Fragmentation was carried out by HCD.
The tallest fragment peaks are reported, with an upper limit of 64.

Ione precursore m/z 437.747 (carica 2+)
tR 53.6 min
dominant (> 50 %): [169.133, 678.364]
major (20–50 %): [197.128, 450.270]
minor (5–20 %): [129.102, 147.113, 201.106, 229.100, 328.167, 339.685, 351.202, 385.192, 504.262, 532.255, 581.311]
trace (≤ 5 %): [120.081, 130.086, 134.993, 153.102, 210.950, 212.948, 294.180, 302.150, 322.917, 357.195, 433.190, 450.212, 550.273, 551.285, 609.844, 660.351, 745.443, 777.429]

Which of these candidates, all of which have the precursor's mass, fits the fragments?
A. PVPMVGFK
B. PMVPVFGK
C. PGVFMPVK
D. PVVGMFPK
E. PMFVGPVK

A, which is PVPMVGFK.

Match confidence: high
Ion assignments: 120.081 is imm. F | 129.102 is y1-H2O | 130.086 is y1-NH3 | 147.113 is y1 | 169.133 is a2 | 197.128 is b2 | 201.106 is int(PM-CO) | 229.100 is int(PM) | 294.180 is b3 | 328.167 is int(VPM) | 339.685 is y6 2+ | 351.202 is y3 | 385.192 is int(PMVG) | 450.270 is y4 | 532.255 is int(PMVGF) | 581.311 is b6 | 678.364 is y6 | 777.429 is y7